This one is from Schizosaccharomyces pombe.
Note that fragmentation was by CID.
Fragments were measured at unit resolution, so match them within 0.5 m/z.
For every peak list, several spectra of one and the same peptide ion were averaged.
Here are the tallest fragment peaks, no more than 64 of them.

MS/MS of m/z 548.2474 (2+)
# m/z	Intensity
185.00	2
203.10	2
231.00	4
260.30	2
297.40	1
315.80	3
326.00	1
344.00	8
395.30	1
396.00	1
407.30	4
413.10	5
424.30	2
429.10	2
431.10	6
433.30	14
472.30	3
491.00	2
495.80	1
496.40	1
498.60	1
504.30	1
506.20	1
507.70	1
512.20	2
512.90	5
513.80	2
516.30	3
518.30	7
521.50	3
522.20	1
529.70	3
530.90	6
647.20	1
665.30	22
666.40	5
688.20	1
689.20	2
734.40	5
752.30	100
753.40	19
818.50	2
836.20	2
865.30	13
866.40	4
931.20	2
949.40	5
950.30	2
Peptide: DDISEEM[+15.9949]LK
ID confidence: almost certain
Mods: oxidation on M7
Monoisotopic mass: 1094.4802 Da
Intensity explained: 79%
From protein: Phosphoribosylformylglycinamidine synthase (ade3, O14228)
Position in protein: 113-121
Species: Schizosaccharomyces pombe
What each peak is:
b(2)	231.00
b(3)	344.00
y(3)	407.30
b(4)-H2O	413.10
b(4)	431.10
y(7) 2+	433.30
y(4)-H2O	518.30
y(5)	665.30
y(5) isotope	666.40
b(6)	689.20
y(6)-H2O	734.40
y(6)	752.30
y(6) isotope	753.40
b(7)	836.20
y(7)	865.30
y(7) isotope	866.40
b(8)	949.40
b(8) isotope	950.30